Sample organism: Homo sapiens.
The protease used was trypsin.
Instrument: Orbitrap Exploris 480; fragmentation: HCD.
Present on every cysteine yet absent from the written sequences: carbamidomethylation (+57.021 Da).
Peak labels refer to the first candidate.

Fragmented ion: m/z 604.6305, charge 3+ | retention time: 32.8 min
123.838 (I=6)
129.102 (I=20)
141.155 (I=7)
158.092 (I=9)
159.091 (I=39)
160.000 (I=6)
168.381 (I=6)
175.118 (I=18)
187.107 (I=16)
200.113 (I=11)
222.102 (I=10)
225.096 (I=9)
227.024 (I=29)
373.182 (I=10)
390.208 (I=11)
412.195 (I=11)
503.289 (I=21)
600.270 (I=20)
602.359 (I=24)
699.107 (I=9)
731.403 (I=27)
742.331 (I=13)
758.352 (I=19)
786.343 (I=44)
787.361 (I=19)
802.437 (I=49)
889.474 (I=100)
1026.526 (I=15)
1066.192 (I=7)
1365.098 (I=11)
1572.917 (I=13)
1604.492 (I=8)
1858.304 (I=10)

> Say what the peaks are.
175.118 -> y(1) | 390.208 -> y(3) | 503.289 -> y(4) | 602.359 -> y(5) | 731.403 -> y(6) | 802.437 -> y(7) | 889.474 -> y(8) | 1026.526 -> y(9) | 758.352 -> y(13)++ | 200.113 -> b(1) | 412.195 -> b(3) | 600.270 -> b(5) | 786.343 -> b(6) | 158.092 -> y(1)-NH3 | 373.182 -> y(3)-NH3 | 225.096 -> HS internal | 159.091 -> imm W

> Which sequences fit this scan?
[Carbamyl]-RPDSTWHSAEVIQSR
Confidence: probable

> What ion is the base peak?
For m/z 889.474, the assignment is y(8): the last 8 residues (SAEVIQSR), charge 1+.

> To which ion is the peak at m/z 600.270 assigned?
It is b(5) at m/z 600.270: the first 5 residues (RPDST), charge 1+.

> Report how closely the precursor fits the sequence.
The error is -0.8 ppm, given a calculated m/z of 604.6310.